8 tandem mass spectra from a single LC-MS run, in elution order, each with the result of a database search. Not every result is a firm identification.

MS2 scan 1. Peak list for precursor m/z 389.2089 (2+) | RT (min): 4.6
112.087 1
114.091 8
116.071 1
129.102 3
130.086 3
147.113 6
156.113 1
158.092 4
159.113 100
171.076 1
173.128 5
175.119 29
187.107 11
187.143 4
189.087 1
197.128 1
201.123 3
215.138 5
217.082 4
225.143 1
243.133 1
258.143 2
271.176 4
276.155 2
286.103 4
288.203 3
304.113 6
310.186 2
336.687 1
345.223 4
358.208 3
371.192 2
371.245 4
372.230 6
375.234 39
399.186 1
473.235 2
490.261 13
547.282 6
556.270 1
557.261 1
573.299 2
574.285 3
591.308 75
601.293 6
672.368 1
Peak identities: a2 at 159.113 | y5 at 591.308 | y3 at 375.234 | y1 at 175.119 | y4 at 490.261 | b2 at 187.107 | internal TDS at 304.113 | internal VT-CO at 173.128 | y1-NH3 at 158.092 | y2-NH3 at 271.176 | internal TD at 217.082 | internal TDS-H2O at 286.103 | y3-NH3 at 358.208 | internal VT at 201.123 | y5-NH3 at 574.285 | y2 at 288.203 | y5-H2O at 573.299 | y4-NH3 at 473.235 | y6-H2O at 672.368 | y6-H2O^2 at 336.687 | internal TD-CO at 189.087 | immonium R-NH3 at 112.087
Proposed sequence: SVTDSIR (0.90)
Mods: none | Order not fixed by the main ion series: S1-V2

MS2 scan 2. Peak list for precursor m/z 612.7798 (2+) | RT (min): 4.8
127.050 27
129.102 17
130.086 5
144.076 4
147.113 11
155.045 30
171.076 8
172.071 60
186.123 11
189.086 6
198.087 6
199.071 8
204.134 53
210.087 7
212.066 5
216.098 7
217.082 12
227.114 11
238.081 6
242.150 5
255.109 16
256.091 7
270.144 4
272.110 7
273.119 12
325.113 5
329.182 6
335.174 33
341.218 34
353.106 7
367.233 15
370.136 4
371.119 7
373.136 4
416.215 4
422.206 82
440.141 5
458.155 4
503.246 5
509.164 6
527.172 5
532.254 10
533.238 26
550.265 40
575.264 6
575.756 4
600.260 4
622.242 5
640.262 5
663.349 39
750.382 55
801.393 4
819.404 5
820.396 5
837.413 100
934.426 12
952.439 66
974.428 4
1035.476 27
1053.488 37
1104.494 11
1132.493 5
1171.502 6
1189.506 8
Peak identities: no ion series assigned
Proposed sequence: no confident match

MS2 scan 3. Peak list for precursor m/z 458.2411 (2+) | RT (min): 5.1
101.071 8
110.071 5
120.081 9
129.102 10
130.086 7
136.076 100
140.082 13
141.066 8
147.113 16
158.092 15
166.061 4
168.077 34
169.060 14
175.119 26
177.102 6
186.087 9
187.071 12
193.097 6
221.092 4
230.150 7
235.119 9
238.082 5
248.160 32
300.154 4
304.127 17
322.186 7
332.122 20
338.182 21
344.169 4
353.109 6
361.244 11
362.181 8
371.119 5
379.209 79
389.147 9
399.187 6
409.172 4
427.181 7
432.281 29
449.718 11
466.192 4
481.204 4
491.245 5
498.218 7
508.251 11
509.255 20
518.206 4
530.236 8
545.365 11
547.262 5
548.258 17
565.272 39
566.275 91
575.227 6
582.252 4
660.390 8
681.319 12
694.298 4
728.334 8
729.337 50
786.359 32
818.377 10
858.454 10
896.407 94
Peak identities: no ion series assigned
Proposed sequence: no reliable match

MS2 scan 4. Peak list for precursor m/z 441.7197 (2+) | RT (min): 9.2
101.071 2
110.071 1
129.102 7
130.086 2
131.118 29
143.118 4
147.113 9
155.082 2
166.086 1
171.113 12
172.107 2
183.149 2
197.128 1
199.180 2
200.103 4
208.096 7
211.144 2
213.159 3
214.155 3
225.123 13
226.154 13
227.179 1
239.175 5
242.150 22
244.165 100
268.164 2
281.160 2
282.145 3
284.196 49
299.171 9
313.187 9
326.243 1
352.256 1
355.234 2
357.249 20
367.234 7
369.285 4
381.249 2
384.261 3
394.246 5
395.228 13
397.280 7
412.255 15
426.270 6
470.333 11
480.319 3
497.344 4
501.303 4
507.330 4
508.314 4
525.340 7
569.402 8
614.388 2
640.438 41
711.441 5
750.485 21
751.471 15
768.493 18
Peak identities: no ion series assigned
Proposed sequence: no reliable match

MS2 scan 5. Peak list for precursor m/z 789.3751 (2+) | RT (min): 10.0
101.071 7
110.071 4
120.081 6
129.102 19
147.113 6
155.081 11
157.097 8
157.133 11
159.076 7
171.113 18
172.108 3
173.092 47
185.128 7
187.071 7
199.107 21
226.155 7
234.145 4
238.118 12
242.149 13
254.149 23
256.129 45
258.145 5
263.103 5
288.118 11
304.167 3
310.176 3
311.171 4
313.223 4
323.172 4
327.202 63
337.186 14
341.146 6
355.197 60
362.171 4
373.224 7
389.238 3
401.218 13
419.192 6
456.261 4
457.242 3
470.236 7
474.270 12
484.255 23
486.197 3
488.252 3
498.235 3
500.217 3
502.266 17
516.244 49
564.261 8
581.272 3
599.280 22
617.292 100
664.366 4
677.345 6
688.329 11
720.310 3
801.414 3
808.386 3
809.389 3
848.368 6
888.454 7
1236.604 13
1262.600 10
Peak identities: no ion series assigned
Proposed sequence: no peptide assigned

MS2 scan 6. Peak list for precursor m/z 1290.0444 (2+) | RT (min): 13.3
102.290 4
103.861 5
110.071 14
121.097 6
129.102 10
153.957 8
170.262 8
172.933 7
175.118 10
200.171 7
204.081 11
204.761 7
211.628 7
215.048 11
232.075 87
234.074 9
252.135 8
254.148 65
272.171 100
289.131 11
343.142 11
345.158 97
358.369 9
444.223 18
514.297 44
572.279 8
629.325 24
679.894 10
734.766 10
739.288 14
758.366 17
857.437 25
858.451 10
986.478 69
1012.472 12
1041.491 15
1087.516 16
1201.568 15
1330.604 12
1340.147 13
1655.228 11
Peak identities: no ion series assigned
Proposed sequence: unknown

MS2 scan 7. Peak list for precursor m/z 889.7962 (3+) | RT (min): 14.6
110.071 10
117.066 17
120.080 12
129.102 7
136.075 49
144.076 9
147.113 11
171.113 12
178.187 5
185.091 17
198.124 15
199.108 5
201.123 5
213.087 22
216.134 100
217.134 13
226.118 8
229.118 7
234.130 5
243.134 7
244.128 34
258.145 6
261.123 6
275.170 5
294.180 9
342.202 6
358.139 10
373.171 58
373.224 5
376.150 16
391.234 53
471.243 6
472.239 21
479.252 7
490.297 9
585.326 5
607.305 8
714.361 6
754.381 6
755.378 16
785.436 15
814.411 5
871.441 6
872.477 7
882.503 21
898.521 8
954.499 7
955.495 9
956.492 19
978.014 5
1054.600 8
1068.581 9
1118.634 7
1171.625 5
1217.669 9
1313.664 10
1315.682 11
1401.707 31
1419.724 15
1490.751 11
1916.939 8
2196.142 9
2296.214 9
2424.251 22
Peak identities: no ion series assigned
Proposed sequence: no reliable match

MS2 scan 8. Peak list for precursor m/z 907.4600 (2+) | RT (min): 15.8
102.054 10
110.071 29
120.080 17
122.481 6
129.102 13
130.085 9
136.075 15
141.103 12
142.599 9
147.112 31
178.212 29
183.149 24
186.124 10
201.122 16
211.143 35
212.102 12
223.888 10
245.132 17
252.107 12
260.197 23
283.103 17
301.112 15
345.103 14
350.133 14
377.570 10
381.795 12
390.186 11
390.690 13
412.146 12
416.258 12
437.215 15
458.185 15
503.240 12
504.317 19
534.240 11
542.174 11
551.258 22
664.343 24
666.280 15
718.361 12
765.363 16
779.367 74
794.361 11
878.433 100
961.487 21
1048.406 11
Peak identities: no ion series assigned
Proposed sequence: not identified

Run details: Conditions of this sample: material: cells. Digested with trypsin. Acquisition instrument: Orbitrap Fusion Lumos.